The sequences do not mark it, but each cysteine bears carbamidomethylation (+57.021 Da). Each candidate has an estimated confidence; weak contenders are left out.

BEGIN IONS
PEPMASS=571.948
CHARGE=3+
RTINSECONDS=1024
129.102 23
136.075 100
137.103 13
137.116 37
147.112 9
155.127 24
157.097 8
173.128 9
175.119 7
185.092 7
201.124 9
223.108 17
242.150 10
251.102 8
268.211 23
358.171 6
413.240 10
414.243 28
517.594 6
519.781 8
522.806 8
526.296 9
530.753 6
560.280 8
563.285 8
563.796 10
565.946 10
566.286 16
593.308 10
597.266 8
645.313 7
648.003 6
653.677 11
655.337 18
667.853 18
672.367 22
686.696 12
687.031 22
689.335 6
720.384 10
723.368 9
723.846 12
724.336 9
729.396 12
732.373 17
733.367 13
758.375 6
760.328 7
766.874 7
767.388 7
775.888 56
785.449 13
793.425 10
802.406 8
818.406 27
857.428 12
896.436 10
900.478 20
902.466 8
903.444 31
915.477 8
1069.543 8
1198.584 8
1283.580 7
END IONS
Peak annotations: 136.075 imm. Y | 137.116 y1-H2O | 155.127 y1 | 223.108 a2 | 251.102 b2 | 268.211 y2 | 517.594 y12+++ | 526.296 y4 | 565.946 parent-H2O+++ | 655.337 y5 | 667.853 y10++ | 723.368 y11-H2O++ | 732.373 y11++ | 760.328 b6 | 775.888 y12++ | 818.406 y6 | 896.436 b7 | 1069.543 y8 | 1198.584 y9
Rank 1: YSEK[+8.0142]EDK[+8.0142]YEEEIK[+8.0142] (confidence 99%)
Calculated monoisotopic mass: 1712.8207 Da; Backbone bonds with an ion: 11 of 12; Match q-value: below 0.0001; Taxon: Homo sapiens; Precursor neutral mass: 1712.822 Da; Residues the ladder does not order: none

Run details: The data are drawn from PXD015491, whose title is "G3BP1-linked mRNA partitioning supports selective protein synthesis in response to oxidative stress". Species: Homo sapiens. Recorded for this sample: strain: PC-3; material: cells; extract: streptavidin pull-down of APEX-biotinylated proteins; silac mix: light empty-vector APEX control and heavy APEX-G3BP1. The protease used was trypsin. Spectra from Orbitrap Fusion Lumos, fragmentation method HCD.